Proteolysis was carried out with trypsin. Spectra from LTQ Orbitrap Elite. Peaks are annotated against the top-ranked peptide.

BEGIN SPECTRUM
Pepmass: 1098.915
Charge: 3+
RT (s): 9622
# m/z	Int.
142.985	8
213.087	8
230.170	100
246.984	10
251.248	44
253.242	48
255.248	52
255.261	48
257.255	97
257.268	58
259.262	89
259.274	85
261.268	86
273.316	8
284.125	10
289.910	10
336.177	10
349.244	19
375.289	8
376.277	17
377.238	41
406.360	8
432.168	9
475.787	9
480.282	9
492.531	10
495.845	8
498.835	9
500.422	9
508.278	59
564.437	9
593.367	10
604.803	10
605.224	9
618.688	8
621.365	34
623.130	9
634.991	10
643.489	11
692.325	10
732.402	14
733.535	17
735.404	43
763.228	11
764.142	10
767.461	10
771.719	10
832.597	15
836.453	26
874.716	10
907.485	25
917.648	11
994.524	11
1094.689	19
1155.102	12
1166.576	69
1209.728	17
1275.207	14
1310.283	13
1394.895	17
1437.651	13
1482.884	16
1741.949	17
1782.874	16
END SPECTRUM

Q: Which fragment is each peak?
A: 230.170 -> cleaved tag | 284.125 -> internal-PDA | 349.244 -> a1 | 376.277 -> y1 | 377.238 -> b1 | 480.282 -> a2 | 508.278 -> b2 | 593.367 -> a3 | 621.365 -> b3 | 733.535 -> y2 | 735.404 -> b4 | 832.597 -> y3 | 836.453 -> b5 | 907.485 -> b6 | 994.524 -> b7 | 1094.689 -> y5 | 1166.576 -> b9 | 1209.728 -> y6

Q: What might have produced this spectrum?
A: [TMT6plex]-FMINTASGDISTSPDATFDFDVK[TMT6plex]K[TMT6plex] (prob. 0.99)